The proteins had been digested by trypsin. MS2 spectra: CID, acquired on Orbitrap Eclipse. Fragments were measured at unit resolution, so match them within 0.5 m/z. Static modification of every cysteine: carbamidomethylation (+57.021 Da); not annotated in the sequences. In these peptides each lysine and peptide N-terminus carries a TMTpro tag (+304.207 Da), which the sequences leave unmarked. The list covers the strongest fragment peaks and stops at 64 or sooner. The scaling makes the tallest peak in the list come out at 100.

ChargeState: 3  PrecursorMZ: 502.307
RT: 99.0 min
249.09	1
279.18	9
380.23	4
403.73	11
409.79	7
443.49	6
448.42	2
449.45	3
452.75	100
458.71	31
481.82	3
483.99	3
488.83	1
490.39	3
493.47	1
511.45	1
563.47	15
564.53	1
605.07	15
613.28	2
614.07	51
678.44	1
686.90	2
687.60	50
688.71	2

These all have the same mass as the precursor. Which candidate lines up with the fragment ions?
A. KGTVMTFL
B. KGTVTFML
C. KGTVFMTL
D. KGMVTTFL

A

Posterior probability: 0.99
What each peak is: 279.18 y2, 380.23 y3, 448.42 b3^2, 563.47 b5^2, 605.07 b6-18^2, 614.07 b6^2, 687.60 b7^2